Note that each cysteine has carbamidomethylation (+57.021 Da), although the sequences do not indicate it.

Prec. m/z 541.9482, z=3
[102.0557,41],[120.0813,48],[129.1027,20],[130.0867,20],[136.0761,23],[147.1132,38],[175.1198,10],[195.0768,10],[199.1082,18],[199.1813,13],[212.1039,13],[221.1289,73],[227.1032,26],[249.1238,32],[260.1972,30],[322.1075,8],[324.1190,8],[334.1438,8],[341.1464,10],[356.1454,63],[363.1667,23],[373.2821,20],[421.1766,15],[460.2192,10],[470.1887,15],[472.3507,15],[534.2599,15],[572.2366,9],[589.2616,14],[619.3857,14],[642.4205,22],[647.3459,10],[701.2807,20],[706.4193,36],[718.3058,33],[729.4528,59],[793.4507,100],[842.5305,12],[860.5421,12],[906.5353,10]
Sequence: TFNPEEISSM[Oxidation]VLLK
Reliability: 99%
Modified residues: oxidation on M10
Calculated monoisotopic mass: 1622.8226 Da
Explained intensity: 90%
Cleavages seen: 12 of 13
Order not shown by the fragments: T1-F2
Marked peaks:
[102.0557,41] (Imm-E),[120.0813,48] (Imm-F),[129.1027,20] (y1-H2O+),[130.0867,20] (y1-NH3+),[136.0761,23] (unknown),[147.1132,38] (y1+),[175.1198,10] (unknown),[195.0768,10] (unknown),[199.1082,18] (internal-PE-CO),[199.1813,13] (unknown),[212.1039,13] (internal-NP),[221.1289,73] (a2+),[227.1032,26] (internal-PE),[249.1238,32] (b2+),[260.1972,30] (y2+),[322.1075,8] (internal-SSM[Oxidation]),[324.1190,8] (unknown),[334.1438,8] (internal-SM[Oxidation]V),[341.1464,10] (internal-NPE),[356.1454,63] (internal-PEE),[363.1667,23] (b3+),[373.2821,20] (y3+),[421.1766,15] (internal-SSM[Oxidation]V),[460.2192,10] (b4+),[470.1887,15] (internal-NPEE),[472.3507,15] (y4+),[534.2599,15] (unknown),[572.2366,9] (b5-NH3+),[589.2616,14] (b5+),[619.3857,14] (y5+),[642.4205,22] (y6-CH4SO+),[647.3459,10] (unknown),[701.2807,20] (b6-NH3+),[706.4193,36] (y6+),[718.3058,33] (b6+),[729.4528,59] (y7-CH4SO+),[793.4507,100] (y7+),[842.5305,12] (y8-CH4SO+),[860.5421,12] (unknown),[906.5353,10] (y8+)

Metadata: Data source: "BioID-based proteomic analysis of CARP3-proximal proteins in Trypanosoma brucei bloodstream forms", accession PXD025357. The material is from Trypanosoma brucei. The sample: material: cells; time: bloodstream form. The proteins had been digested by trypsin. The peptides were measured on Q Exactive. Note that fragments of known charge are reported as if singly charged.